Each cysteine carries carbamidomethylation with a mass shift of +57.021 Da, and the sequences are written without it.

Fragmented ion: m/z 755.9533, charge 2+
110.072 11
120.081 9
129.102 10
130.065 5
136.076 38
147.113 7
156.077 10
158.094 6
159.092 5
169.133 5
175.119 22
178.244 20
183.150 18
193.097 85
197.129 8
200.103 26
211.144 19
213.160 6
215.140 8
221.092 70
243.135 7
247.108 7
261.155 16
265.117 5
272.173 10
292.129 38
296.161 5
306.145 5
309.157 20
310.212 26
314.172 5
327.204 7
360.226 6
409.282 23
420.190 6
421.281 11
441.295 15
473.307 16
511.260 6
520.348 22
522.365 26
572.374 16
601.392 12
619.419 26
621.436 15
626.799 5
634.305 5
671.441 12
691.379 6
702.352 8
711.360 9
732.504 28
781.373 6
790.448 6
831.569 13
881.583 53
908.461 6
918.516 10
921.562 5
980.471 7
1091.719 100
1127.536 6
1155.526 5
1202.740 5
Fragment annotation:
- 129.10: y1-H2O
- 136.08: imm(Y)
- 147.11: y1
- 183.15: internal-PL-CO
- 193.10: a2
- 200.10: internal-AQ
- 211.14: internal-PL
- 213.16: internal-LV
- 221.09: b2
- 261.16: y2
- 292.13: b3
- 310.21: internal-PLV
- 327.20: internal-LVN
- 360.23: y3
- 409.28: internal-PLVV
- 420.19: b4
- 421.28: internal-PLPL
- 441.30: y8++
- 473.31: y4
- 520.35: internal-PLPLV
- 522.37: internal-PLVVL
- 572.37: y5
- 619.42: internal-PLPLVV
- 621.44: internal-PLVVLV
- 671.44: y6
- 881.58: y8
- 1091.72: y10
- 1202.74: y11-NH3
Suggested sequence: GYAQPLPLVVLVNK, 99%
PTMs: none
Mass error: +0.1 ppm
Intensity explained: 69%
Bonds covered: 10 of 13
Measured neutral mass: 1509.892 Da
Probable second peptide in the scan: ELAAFAQFGSDLDK, charge 2, m/z 756.37; its peaks: b2 243.14, b3 314.17, y6 634.31, y7 781.37, y9 980.47, y10 1127.54

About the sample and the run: Species: Moorella thermoacetica ATCC 39073. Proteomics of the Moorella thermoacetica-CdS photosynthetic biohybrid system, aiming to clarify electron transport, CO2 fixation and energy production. The sample: strain: ATCC 39073. Protein digestion was performed with trypsin. The instrument in this experiment was Orbitrap Fusion Lumos; ions were fragmented by HCD.